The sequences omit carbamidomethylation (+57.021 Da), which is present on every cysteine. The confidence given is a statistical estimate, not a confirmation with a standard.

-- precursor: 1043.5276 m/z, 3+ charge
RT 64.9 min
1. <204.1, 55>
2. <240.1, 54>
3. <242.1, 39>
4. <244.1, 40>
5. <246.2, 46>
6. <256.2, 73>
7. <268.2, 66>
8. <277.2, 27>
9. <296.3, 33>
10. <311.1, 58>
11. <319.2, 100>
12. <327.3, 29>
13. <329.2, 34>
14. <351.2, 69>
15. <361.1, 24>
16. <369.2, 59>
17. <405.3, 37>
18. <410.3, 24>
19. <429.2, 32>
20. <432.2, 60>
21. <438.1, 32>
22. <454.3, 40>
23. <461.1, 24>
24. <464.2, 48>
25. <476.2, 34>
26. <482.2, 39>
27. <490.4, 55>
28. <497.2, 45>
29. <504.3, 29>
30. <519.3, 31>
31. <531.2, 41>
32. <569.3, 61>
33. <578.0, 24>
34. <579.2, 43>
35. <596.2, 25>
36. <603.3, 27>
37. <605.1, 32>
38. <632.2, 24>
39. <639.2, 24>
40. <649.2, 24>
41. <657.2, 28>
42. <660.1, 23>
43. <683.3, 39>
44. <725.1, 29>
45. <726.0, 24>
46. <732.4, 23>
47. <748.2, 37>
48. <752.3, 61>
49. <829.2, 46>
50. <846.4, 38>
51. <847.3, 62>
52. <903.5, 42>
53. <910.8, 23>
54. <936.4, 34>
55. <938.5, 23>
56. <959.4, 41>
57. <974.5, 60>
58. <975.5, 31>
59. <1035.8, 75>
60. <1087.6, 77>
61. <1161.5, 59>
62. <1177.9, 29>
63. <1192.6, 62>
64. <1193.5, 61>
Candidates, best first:
1. GLAYVDEVPVNWCPALGTVLANEEVIDGK - 90%
Chemical formula: C140H218N34O45S; Monoisotopic mass: 3127.5536 Da; Error: +2.4 ppm; Bond coverage: 9 of 28; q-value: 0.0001; Neutral mass: 3127.561 Da
Peak annotations:
1. <204.1, 55> [y2]
2. <240.1, 54> [unknown]
3. <242.1, 39> [b3]
4. <244.1, 40> [unknown]
5. <246.2, 46> [unknown]
6. <256.2, 73> [unknown]
7. <268.2, 66> [unknown]
8. <277.2, 27> [unknown]
9. <296.3, 33> [unknown]
10. <311.1, 58> [unknown]
11. <319.2, 100> [y3]
12. <327.3, 29> [unknown]
13. <329.2, 34> [unknown]
14. <351.2, 69> [unknown]
15. <361.1, 24> [unknown]
16. <369.2, 59> [unknown]
17. <405.3, 37> [b4]
18. <410.3, 24> [unknown]
19. <429.2, 32> [unknown]
20. <432.2, 60> [y4]
21. <438.1, 32> [unknown]
22. <454.3, 40> [unknown]
23. <461.1, 24> [unknown]
24. <464.2, 48> [unknown]
25. <476.2, 34> [unknown]
26. <482.2, 39> [unknown]
27. <490.4, 55> [unknown]
28. <497.2, 45> [unknown]
29. <504.3, 29> [b5]
30. <519.3, 31> [unknown]
31. <531.2, 41> [unknown]
32. <569.3, 61> [unknown]
33. <578.0, 24> [unknown]
34. <579.2, 43> [unknown]
35. <596.2, 25> [unknown]
36. <603.3, 27> [unknown]
37. <605.1, 32> [unknown]
38. <632.2, 24> [unknown]
39. <639.2, 24> [unknown]
40. <649.2, 24> [unknown]
41. <657.2, 28> [unknown]
42. <660.1, 23> [unknown]
43. <683.3, 39> [unknown]
44. <725.1, 29> [unknown]
45. <726.0, 24> [unknown]
46. <732.4, 23> [unknown]
47. <748.2, 37> [unknown]
48. <752.3, 61> [unknown]
49. <829.2, 46> [unknown]
50. <846.4, 38> [unknown]
51. <847.3, 62> [unknown]
52. <903.5, 42> [y8]
53. <910.8, 23> [unknown]
54. <936.4, 34> [unknown]
55. <938.5, 23> [unknown]
56. <959.4, 41> [unknown]
57. <974.5, 60> [y9]
58. <975.5, 31> [y9 M+1]
59. <1035.8, 75> [unknown]
60. <1087.6, 77> [y10]
61. <1161.5, 59> [unknown]
62. <1177.9, 29> [unknown]
63. <1192.6, 62> [unknown]
64. <1193.5, 61> [unknown]

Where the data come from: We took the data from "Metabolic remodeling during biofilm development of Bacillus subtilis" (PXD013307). The analysed material came from Bacillus subtilis subsp. subtilis NCIB 3610 = ATCC 6051 = DSM 10. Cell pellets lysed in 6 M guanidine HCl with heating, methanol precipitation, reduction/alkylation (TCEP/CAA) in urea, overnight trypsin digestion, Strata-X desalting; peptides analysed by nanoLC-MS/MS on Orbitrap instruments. Conditions of this sample: strain: NCIB 3610; material: pellicle biofilm cells; time: 32 h. Digested with trypsin. Fragmentation = HCD. Fragment masses are of low resolution, good to about 0.5 m/z.